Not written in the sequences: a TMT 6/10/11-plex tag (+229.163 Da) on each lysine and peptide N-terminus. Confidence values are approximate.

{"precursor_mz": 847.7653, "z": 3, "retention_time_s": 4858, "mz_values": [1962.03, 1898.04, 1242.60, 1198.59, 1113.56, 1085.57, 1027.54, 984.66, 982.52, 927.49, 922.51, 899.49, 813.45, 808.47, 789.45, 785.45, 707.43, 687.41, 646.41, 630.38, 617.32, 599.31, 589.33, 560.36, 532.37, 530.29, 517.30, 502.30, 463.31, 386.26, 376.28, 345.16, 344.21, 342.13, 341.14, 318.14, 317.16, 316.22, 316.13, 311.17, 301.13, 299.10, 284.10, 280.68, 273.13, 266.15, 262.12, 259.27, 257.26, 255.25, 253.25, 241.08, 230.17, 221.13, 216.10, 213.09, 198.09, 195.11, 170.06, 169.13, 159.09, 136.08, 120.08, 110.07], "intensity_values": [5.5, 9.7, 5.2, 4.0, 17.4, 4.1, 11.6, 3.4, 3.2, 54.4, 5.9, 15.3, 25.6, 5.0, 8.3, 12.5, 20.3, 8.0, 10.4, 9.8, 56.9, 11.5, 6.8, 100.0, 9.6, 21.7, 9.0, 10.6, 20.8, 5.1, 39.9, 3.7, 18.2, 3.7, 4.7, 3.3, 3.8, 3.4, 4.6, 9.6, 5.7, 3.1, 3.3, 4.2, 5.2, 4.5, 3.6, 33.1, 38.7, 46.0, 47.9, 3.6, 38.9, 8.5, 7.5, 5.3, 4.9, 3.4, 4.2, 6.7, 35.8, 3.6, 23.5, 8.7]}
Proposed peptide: NWSPVNWEETFNTFPSK (99%)
Modifications: only the fixed ones
Bonds covered: 13 of 16
Source protein: Beta-hexosaminidase (KIW84_035628, A0A9D5B6X5)
Residues: 384-400
Taxon: Pisum sativum
Precursor neutral mass: 2540.274 Da
Stretches of unproven order: P4-V5, E9-F11
Assignments: y3 = 560.36, b3 = 617.32, b6 = 927.49, y1 = 376.28, intact tag = 230.17, imm(W) = 159.09, b5 = 813.45, imm(F) = 120.08, b2 = 530.29, y2 = 463.31, y4 = 707.43, b1 = 344.21, b7 = 1113.56, a5 = 785.45, b3-H2O = 599.31, a2 = 502.30, internal-PVN = 311.17, internal-NT = 216.10, a3 = 589.33, y6 = 922.51, internal-NW = 301.13, internal-NW-CO = 273.13, b8 = 1242.60, y5 = 808.47, internal-NT-H2O = 198.09, internal-WE = 316.13, y3(2+) = 280.68, a7 = 1085.57, internal-FN = 262.12, a1 = 316.22
Further peaks fit a co-eluting peptide: GVMLGPDQPVILHM[Oxidation]LDIPPAAESLNGVK [z=4] - b2 = 386.26, b3 = 517.30, y3 = 532.37, b4 = 630.38, y4 = 646.41, b5 = 687.41, b7 = 899.49, b8 = 1027.54, b16 = 1962.03

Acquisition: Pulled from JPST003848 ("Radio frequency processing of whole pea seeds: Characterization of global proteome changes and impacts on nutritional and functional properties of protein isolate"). Derived from Lathyrus oleraceus subsp. oleraceus. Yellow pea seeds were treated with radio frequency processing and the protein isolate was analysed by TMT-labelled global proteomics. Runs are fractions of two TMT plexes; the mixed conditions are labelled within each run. Sample details: material: seed protein isolate. Protease used: trypsin. Acquired on Q Exactive.